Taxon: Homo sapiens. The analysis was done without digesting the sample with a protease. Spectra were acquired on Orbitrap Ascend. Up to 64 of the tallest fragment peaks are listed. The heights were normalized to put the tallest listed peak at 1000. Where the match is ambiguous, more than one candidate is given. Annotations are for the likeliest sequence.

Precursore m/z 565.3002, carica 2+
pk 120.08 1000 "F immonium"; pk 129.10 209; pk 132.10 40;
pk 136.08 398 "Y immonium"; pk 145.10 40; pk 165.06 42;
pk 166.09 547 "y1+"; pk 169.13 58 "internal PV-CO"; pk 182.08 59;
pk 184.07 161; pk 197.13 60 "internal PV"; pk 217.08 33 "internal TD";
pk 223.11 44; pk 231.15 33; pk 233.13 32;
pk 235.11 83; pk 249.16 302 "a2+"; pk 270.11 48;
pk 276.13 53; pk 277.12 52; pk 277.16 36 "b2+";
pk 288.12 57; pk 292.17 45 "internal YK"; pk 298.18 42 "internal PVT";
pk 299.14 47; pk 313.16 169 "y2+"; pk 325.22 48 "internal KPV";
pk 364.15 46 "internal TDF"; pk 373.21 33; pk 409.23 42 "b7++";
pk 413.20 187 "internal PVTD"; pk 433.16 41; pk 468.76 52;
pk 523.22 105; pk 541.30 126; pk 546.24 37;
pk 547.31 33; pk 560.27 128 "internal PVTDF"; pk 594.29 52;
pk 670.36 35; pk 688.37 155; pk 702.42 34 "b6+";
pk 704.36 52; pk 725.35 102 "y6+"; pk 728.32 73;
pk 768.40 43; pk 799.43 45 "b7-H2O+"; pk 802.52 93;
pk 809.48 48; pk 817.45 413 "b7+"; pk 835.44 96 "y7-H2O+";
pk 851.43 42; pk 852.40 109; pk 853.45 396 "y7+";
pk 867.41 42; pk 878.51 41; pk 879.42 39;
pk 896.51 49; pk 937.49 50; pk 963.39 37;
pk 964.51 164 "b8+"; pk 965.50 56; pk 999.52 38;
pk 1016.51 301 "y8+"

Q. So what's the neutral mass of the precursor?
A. In daltons, 1128.586, from (m/z − 1.00728) × 2.

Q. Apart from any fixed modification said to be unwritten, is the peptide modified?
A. No reportable modification.

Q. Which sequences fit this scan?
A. IYKPVTDFF
Confidence in the match: confident
Other candidates: n/a

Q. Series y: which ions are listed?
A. y1, y2, y6, y7 and y8.

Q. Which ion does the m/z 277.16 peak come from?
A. The peak at m/z 277.16 is the ion b2+, which here means the first 2 residues (IY), charge 1+.

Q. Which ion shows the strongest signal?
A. m/z 120.08 is F immonium: the immonium ion of phenylalanine.

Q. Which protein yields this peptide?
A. Leucine-rich PPR motif-containing protein, mitochondrial (LRPPRC, P42704), residues 1250 to 1258.